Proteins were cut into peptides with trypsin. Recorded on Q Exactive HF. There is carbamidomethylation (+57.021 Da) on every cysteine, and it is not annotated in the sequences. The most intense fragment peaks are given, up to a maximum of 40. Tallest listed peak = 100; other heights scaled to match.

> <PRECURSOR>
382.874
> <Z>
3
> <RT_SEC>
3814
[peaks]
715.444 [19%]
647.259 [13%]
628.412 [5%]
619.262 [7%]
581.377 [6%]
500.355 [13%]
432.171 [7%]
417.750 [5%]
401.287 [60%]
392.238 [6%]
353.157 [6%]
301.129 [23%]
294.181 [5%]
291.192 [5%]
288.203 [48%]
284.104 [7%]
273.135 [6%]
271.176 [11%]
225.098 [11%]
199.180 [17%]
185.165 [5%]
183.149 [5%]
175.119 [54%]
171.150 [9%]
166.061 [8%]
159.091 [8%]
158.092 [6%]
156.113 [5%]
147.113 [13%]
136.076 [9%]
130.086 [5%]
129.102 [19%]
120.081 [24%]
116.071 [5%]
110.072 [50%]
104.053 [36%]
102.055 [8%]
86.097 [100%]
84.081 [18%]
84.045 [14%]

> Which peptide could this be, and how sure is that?
- MYHSGAVLLR (confidence 0.99)

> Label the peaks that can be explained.
86.10: imm L/I
104.05: imm M
110.07: imm H
136.08: imm Y
158.09: y1-NH3
175.12: y1
225.10: int. HS
271.18: y2-NH3
273.14: int. YH-CO
288.20: y2
301.13: int. YH
353.16: int. HSGA
401.29: y3
417.75: y8-H2O++
432.17: b3
500.36: y4
619.26: a6
628.41: y6
647.26: b6
715.44: y7

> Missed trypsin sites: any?
Zero.

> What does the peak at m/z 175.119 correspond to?
mz=175.119; ion=y1; description=the last residue (R), charge 1+

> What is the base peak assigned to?
At m/z 86.097 the ion is imm L/I, which denotes the immonium ion of leucine or isoleucine.